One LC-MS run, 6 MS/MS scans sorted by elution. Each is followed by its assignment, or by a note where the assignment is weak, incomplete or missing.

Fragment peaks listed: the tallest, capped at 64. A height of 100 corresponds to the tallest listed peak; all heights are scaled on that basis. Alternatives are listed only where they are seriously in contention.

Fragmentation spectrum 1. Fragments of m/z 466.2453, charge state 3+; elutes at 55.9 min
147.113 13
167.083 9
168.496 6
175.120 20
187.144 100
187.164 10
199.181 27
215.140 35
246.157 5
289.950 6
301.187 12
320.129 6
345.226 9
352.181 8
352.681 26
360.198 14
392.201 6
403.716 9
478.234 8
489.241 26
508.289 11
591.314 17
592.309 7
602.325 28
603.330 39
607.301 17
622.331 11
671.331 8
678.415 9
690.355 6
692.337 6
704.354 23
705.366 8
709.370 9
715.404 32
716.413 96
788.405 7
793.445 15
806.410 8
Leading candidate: KEGYIPSNYVAR (very high)
Mods: none
Molecular formula: C63H97N17O19
Stretches of unproven order: K1-Y4
Peaks accounted for: y1 175.120, y2 246.157, y3 345.226, y4 508.289, y5 622.331, y6 709.370, y7 806.410, y7^2 403.716, b4 478.234, b5 591.314, y6-NH3 692.337, y7-H2O 788.405, b6-NH3 671.331

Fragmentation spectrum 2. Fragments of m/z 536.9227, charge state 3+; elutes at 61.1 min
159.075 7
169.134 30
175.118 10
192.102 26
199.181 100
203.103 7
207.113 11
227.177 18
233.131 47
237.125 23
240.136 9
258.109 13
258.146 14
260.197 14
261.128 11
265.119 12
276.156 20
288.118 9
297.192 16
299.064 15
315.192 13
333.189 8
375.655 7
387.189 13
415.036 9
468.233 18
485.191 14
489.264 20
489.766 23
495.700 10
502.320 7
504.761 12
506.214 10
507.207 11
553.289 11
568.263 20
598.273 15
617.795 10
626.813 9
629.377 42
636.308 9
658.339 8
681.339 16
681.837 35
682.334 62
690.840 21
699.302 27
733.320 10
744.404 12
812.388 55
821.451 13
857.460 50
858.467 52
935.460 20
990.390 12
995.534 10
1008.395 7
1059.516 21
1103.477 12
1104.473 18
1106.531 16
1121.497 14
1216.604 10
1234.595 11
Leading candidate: YTEGVDEADPAKWK (high)
Mods: none
Molecular formula: C72H105N17O25
Stretches of unproven order: Y1-T2, E3-V5, D6-A8, P10-K12, W13-K14
Peaks accounted for: y2 333.189, y5 629.377, y5^2 315.192, y6 744.404, y9 1059.516, b2 265.119, a2 237.125

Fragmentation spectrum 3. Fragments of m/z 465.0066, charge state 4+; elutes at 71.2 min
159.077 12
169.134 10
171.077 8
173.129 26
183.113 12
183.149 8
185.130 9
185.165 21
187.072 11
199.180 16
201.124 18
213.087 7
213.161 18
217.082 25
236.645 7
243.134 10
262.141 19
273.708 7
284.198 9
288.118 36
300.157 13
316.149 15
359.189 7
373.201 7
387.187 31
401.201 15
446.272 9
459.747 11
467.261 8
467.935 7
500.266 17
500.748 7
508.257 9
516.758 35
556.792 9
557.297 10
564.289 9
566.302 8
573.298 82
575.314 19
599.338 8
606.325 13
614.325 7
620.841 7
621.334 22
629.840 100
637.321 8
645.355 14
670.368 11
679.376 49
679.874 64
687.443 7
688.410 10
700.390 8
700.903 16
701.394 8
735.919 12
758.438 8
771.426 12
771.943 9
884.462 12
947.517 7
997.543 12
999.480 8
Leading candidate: VTDAIVLLDREQGGKDK (very high)
Mods: none
Molecular formula: C79H137N23O28
Stretches of unproven order: V1-T2, D9-K15, D16-K17
Peaks accounted for: y2 262.141, y9^2 516.758, y10^2 573.298, y11^2 629.840, y12^2 679.376, y13^2 735.919, y14^2 771.426, b2 201.124, b3 316.149, b4 387.187, b5 500.266, b6 599.338, y6-H2O 614.325, y10-H2O^2 564.289, y11-H2O^2 620.841, y11-NH3^2 621.334, y12-H2O^2 670.368, b2-H2O 183.113, a2 173.129, int(DA-CO) 159.077, int(AI) 185.130, int(IV-CO) 185.165, int(DA) 187.072, int(IV) 213.161, int(TD) 217.082, int(AIV) 284.198, int(TDA) 288.118, int(DAI) 300.157, int(TDAI) 401.201, y12^2 isotope 679.874

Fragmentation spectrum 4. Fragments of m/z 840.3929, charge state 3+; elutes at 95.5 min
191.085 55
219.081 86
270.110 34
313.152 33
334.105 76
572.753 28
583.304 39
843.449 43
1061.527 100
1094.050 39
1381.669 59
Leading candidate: M(ox)ADPQSIQESQNLSMFLANHNK (low)
Peaks accounted for: y5 583.304, y7 843.449, y9 1061.527, b2 219.081, b3 334.105, b3-CH4SO 270.110, a2 191.085, int(PQS) 313.152

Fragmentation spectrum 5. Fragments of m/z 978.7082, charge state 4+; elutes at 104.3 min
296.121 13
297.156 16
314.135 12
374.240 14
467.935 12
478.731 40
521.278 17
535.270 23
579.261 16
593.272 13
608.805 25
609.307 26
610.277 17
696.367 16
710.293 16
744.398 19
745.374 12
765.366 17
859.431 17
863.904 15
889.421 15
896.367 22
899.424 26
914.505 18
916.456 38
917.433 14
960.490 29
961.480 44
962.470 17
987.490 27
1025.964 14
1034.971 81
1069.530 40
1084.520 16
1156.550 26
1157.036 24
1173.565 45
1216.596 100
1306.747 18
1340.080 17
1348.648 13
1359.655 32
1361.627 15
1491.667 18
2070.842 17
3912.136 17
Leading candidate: KAVEFHEDLFPDTAGSVPASDAHMWWAGDNQQVQK (high)
Mods: none
Molecular formula: C174H251N47O55S
Stretches of unproven order: K1-D8, P11-T13, G15-S16, P18-M24, N30-Q32, V33-K35
Peaks accounted for: y3 374.240, y6 744.398, y7 859.431, y8 916.456, y9 987.490, y10 1173.565, y11 1359.655, y18^2 1034.971, y19^2 1084.520, y21^2 1156.550, y25^3 899.424, b8^2 478.731, b9 1069.530, b9^2 535.270, b10 1216.596, b10^2 608.805, b13^2 765.366, y18-H2O^2 1025.964, y25-NH3^2 1340.080, b16-H2O^2 863.904, b18-NH3^2 962.470, b25-NH3^2 1361.627, int(PDT) 314.135, b10^2 isotope 609.307

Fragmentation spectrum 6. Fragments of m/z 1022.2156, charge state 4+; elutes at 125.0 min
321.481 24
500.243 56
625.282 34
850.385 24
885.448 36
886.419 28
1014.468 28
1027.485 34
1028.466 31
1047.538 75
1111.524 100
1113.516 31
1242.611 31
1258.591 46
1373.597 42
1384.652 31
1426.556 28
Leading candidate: SLGQNPTEAELQDMINEVDADGNGTIDFPEFLTM(ox)MAR (very low) / SLGQNPTEAELQDMINEVDADGNGTIDFPEFLTMM(ox)AR (very low)
The doubt is over which residue is modified.
Peaks accounted for (top candidate): y5 625.282, y7 885.448, y8 1014.468, y9 1111.524, y10 1258.591, y11 1373.597, b5 500.243, b10 1027.485

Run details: The sample originates from Mus musculus. The proteins underwent trypsin digestion. Fragmentation was carried out by HCD, with Orbitrap Exploris 480 as the instrument.